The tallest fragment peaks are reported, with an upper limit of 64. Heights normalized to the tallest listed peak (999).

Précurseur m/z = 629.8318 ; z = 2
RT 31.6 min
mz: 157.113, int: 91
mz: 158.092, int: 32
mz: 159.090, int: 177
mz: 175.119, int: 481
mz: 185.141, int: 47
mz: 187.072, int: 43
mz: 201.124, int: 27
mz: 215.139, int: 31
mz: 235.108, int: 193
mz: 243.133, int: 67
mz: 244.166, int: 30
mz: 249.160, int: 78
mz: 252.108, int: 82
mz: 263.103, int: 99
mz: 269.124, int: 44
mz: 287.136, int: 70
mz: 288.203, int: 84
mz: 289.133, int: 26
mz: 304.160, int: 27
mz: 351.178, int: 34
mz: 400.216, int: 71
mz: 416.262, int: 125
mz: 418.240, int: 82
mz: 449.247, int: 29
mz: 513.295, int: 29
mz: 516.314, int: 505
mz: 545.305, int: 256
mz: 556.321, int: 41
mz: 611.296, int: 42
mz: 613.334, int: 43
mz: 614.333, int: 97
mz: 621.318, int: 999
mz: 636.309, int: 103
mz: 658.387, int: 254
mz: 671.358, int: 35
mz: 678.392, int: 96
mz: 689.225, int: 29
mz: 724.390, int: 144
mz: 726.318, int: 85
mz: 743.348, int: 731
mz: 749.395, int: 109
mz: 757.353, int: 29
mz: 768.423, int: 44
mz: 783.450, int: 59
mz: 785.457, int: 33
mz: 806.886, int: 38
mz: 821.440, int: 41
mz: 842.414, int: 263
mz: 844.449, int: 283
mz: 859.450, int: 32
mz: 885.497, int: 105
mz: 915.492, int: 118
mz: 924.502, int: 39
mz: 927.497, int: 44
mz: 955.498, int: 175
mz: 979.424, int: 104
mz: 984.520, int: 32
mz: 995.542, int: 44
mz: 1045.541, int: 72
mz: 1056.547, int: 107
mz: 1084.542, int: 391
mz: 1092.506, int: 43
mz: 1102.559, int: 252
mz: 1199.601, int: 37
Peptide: RGWIDDVLER
P(correct): 99%
Alternatives: none
Modified residues: none
Explained intensity: 58%
Bonds covered: 8 of 9
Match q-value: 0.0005
Observed mass: 1257.649 Da
Residues whose order the peaks leave open: none
Annotated peaks:
158.09: y1-NH3
159.09: immonium W
175.12: y1
215.14: int(LE-CO)
243.13: int(LE)
287.14: y2-NH3
304.16: y2
400.22: b3
513.30: b4
516.31: y4
611.30: b5-NH3
613.33: y5-H2O
621.32: precursor-NH3^2+
726.32: b6-NH3
743.35: b6
842.41: b7
859.45: y7
955.50: b8
1045.54: y8
1056.55: a9
1084.54: b9
1102.56: y9

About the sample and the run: Organism of origin: Arabidopsis thaliana. The study maps the protein interaction landscape of the plant SnRK1 kinase complex in Arabidopsis. This part holds affinity purification–mass spectrometry runs of GSrhino-tagged SnRK1 subunits and interactors, expressed in cell cultures or seedlings, with some experiments using DSP cross-linking or digitonin. The sample was digested using trypsin.